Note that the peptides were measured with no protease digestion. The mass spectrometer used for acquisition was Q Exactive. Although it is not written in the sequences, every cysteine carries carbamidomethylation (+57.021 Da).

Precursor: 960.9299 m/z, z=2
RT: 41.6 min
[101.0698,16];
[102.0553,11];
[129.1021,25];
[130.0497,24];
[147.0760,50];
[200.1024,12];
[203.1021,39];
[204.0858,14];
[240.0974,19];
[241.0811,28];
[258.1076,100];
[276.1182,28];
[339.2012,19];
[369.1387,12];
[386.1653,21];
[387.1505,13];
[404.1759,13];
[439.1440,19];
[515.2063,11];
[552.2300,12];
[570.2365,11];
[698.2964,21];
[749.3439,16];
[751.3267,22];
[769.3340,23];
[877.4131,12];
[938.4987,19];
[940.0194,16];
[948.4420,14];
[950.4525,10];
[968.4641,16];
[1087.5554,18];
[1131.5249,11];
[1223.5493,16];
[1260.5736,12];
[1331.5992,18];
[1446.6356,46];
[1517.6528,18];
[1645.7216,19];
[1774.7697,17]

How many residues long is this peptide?
It has 17 residues.

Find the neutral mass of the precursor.
1919.845 Da. Working: subtract the proton mass 1.00728 from the m/z, then multiply by 2.

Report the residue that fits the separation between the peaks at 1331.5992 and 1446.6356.
The residue mass of aspartate (D) is 115.0269, which matches the gap of 115.0364.

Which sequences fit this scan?
EDDPLQAKAYEADAQEQ (firm)

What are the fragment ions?
101.07: imm(Q), 102.06: a1, 130.05: y1-17, 147.08: y1, 200.10: int QA, 258.11: y2-18, 276.12: y2, 339.20: int PLQ, 386.17: y3-18, 387.15: y3-17, 404.18: y3, 439.14: b4-18, 552.23: b5-18, 570.24: b5, 698.30: b6, 751.33: b7-18, 769.33: b7, 950.45: b9-18, 968.46: b9, 1131.52: b10, 1223.55: y11, 1260.57: b11, 1331.60: b12, 1446.64: b13, 1645.72: b15, 1774.77: b16